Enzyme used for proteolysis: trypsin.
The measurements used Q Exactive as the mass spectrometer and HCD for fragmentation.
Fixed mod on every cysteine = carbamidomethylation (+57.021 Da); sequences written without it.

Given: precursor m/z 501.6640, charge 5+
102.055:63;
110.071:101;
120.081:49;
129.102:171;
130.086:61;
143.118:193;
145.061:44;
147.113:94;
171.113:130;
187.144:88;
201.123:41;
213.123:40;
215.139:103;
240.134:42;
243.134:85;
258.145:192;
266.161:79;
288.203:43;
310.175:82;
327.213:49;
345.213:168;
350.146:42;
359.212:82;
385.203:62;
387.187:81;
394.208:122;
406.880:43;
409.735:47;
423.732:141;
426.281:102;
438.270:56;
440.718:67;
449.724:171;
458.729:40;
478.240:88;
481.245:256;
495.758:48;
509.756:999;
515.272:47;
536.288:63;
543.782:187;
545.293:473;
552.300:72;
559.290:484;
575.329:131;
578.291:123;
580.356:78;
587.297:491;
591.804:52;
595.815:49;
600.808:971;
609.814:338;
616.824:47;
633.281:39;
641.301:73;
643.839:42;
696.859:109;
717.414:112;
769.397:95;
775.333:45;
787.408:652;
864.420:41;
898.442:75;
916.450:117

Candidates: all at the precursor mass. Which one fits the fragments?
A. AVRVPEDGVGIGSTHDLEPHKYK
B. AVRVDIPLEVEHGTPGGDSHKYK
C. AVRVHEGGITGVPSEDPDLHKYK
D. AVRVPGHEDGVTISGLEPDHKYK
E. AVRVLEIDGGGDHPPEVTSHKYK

AVRVPGHEDGVTISGLEPDHKYK (D). In terms of matched b and y ions, the counts are 8 for A, 7 for B, 7 for C, 24 for D and 8 for E.

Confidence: 99%
Labelled peaks: y1+ 147.113 | y2+ 310.175 | y3+ 438.270 | y4+ 575.329 | y6+ 787.408 | y6++ 394.208 | y7+ 916.450 | y7++ 458.729 | y8++ 515.272 | y9++ 543.782 | y10++ 587.297 | y11++ 643.839 | b2+ 171.113 | b3+ 327.213 | b4+ 426.281 | b6+ 580.356 | b7+ 717.414 | b7++ 359.212 | b8++ 423.732 | b9++ 481.245 | b10++ 509.756 | b11++ 559.290 | b12++ 609.814 | b12+++ 406.880 | y1-H2O+ 129.102 | y1-NH3+ 130.086 | y6-H2O+ 769.397 | y6-H2O++ 385.203 | y7-H2O+ 898.442 | y7-H2O++ 449.724 | y10-H2O++ 578.291 | b12-H2O++ 600.808 | a2+ 143.118 | int(SG) 145.061 | int(TI-CO) 187.144 | int(VT) 201.123 | int(TI) 215.139 | int(GVT-H2O) 240.134 | int(LE) 243.134 | int(GVT) 258.145 | int(HK) 266.161 | int(PDH) 350.146 | int(SGLE) 387.187 | int(PDHK) 478.240 | int(PDHKY) 641.301 | immonium E 102.055 | immonium H 110.071